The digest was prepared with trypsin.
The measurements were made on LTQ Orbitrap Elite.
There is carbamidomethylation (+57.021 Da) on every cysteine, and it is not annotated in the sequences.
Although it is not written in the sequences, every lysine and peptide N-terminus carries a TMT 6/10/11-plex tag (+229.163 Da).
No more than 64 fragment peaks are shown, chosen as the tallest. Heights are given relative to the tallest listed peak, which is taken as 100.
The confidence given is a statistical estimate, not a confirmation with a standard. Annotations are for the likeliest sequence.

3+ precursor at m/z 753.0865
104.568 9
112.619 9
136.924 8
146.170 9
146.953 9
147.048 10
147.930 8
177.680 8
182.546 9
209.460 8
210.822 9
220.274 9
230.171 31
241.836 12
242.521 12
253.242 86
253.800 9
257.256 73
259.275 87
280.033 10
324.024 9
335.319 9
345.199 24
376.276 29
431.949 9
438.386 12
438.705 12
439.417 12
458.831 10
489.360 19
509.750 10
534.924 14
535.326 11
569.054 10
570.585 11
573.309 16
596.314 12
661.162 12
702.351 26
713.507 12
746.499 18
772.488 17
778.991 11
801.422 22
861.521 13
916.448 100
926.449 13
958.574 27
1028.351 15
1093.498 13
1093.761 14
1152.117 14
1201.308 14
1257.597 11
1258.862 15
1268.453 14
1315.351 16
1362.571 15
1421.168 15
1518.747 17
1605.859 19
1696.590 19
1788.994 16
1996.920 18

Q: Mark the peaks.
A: 916.45 -> b6 | 230.17 -> tag ion | 376.28 -> y1 | 958.57 -> y7 | 702.35 -> b4 | 345.20 -> b1 | 801.42 -> b5 | 489.36 -> y2 | 746.50 -> y5 | 573.31 -> b3 | 861.52 -> y6

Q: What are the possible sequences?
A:
1. DVEEVDVRQPDGSIIK (0.99)

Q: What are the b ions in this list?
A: b1, b3, b4, b5 and b6.

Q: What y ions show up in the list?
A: y1, y2, y5, y6 and y7.